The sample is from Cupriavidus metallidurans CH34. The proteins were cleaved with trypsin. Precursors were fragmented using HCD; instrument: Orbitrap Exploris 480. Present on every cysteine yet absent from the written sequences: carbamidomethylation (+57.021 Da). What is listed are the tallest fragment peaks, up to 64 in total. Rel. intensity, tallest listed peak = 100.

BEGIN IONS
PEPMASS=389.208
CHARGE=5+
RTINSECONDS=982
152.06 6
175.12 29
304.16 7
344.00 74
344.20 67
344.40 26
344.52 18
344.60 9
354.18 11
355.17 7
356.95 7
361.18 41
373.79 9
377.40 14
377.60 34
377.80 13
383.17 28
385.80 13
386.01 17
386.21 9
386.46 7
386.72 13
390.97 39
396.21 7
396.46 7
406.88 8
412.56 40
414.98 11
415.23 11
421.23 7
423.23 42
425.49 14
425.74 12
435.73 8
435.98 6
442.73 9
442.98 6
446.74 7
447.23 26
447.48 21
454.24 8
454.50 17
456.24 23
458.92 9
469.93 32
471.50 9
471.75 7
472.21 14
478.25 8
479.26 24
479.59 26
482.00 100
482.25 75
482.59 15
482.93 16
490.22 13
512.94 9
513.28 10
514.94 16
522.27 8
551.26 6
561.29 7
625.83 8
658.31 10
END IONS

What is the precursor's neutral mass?
Applying (m/z − 1.00728) × 5 yields 1941.004 Da.

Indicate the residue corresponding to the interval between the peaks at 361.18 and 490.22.
Delta = 129.04; match: glutamate (E) (residue mass 129.04).

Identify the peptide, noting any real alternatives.
[-17.0265]-QDRPARPARPRPAEGER, 0.99

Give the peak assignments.
175.12: y1 +R
304.16: y2 +E
361.18: y3 +G
490.22: y4 +E
658.31: y6 +PA
456.24: y8^2 +PR
412.56: y11^3 +PAR
344.00: y15^5
383.17: b3 +[-17.0265]-QDR
551.26: b5 +PA
354.18: b6^2 +R
344.52: b9^3 +PAR
472.21: y4-18
447.23: y8-18^2
355.17: a3
385.80: prec-17^5
454.24: int(RPAE)
344.20: y15^5 13C
344.40: y15^5 13C2
344.60: y15^5 13C3
386.01: prec-17^5 13C
386.21: prec-17^5 13C2